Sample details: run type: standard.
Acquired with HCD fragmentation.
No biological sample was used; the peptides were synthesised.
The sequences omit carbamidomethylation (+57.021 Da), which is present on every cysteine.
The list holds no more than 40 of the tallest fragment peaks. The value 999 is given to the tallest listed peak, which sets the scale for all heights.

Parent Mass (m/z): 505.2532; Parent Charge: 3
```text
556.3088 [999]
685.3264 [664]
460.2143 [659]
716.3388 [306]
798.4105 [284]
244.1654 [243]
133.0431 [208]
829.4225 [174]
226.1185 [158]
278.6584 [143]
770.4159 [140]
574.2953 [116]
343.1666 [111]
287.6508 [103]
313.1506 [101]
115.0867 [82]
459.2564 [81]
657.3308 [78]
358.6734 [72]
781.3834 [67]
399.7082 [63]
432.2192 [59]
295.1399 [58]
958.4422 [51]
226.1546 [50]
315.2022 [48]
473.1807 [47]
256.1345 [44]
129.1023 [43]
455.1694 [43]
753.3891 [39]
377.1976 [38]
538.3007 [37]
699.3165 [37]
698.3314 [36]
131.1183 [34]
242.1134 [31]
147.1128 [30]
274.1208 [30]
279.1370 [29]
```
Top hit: RSSEPQLCPGSAPK
How sure: 0.99
Other contenders: none found
Modified residues: only the fixed ones
Calculated monoisotopic mass: 1512.7355 Da
Observed mass: 1512.738 Da
Order taken from the database: R1-E4, G10-S11
Labelled peaks:
y1: 147.1128
y2: 244.1654
y3: 315.2022
y5: 459.2564
y6: 556.3088
y6^2: 278.6584
y7: 716.3388
y7^2: 358.6734
y8: 829.4225
b4: 460.2143
b5^2: 279.1370
b6: 685.3264
b6^2: 343.1666
b7: 798.4105
b7^2: 399.7082
b8: 958.4422
y1-H2O: 129.1023
y2-H2O: 226.1546
y6-H2O: 538.3007
y7-H2O: 698.3314
y7-NH3: 699.3165
b7-NH3: 781.3834
a4: 432.2192
a6: 657.3308
a7: 770.4159
internal-PQ: 226.1185
internal-PGS: 242.1134
internal-LC: 274.1208
internal-PGSA: 313.1506
immonium C(cam): 133.0431